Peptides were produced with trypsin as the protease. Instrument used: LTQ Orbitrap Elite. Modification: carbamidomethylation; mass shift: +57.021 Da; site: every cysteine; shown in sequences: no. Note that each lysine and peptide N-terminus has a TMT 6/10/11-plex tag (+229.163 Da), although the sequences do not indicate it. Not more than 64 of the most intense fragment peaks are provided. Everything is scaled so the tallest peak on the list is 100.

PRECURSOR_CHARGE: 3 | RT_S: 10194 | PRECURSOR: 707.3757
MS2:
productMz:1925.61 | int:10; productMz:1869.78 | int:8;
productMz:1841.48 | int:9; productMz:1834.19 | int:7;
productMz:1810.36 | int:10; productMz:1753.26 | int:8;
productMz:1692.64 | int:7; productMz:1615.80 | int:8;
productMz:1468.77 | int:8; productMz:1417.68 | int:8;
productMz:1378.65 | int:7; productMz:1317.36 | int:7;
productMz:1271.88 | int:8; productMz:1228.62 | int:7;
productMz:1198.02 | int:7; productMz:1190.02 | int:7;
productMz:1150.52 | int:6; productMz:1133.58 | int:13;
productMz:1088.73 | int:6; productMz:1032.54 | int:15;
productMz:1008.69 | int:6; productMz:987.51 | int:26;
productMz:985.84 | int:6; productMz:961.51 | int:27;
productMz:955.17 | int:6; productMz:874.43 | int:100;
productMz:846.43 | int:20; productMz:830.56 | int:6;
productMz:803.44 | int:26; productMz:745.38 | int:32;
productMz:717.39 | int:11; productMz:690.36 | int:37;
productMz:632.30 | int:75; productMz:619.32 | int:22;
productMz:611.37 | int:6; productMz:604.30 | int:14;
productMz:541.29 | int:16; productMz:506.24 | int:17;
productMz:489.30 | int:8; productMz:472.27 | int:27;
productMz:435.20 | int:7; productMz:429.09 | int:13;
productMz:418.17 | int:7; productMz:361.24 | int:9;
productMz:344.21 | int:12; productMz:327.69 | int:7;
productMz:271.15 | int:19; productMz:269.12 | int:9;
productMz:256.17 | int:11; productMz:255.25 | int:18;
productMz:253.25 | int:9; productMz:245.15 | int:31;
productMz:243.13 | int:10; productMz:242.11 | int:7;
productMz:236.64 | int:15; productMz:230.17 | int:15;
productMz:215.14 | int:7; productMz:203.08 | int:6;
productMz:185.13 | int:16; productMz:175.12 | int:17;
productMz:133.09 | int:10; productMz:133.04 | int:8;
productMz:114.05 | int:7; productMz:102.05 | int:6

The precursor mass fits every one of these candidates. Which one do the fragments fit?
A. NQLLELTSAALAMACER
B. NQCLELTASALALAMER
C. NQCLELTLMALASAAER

NQCLELTASALALAMER, candidate B. For the b and y ions, the match counts are 3 for A, 15 for B and 11 for C.

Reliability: very strong, 99%
Explained peaks: y1 175.12 | y3 435.20 | y4 506.24 | y5 619.32 | y6 690.36 | y7 803.44 | y9 961.51 | y10 1032.54 | y11 1133.58 | b1 344.21 | b2 472.27 | b3 632.30 | b4 745.38 | b5 874.43 | b6 987.51 | y3-NH3 418.17 | b9-H2O 1228.62 | a3 604.30 | a4 717.39 | a5 846.43 | internal AL 185.13 | internal AM 203.08 | internal LT 215.14 | internal LE 243.13 | internal ALA 256.17 | immonium E 102.05 | immonium C(cam) 133.04 | tag ion 230.17